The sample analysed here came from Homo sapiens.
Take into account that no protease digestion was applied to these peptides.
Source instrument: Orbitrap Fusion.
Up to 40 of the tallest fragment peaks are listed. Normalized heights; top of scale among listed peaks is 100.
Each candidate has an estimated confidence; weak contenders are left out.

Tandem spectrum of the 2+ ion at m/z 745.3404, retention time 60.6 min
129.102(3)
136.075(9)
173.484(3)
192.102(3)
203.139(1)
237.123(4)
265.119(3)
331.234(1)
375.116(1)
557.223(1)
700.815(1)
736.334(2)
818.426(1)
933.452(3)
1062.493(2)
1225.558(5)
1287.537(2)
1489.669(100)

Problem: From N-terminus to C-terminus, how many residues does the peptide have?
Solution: The peptide has 13 residues.

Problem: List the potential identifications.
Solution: YTYEDGSDDLKLA
Reliability: 0.99

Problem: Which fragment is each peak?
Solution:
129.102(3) unassigned
136.075(9) Imm-Y
173.484(3) unassigned
192.102(3) unassigned
203.139(1) y2
237.123(4) a2
265.119(3) b2
331.234(1) y3
375.116(1) int(DGSD)
557.223(1) b4
700.815(1) b12++
736.334(2) precursor-H2O++
818.426(1) y8
933.452(3) y9
1062.493(2) y10
1225.558(5) y11
1287.537(2) b11
1489.669(100) precursor

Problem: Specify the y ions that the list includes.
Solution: y2, y3, y8, y9, y10 and y11.

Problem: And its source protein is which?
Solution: Drebrin (DBN1, Q16643), residues 32 to 44.

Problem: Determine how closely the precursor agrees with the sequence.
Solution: Theoretical m/z = 745.3383, thus error = +2.8 ppm.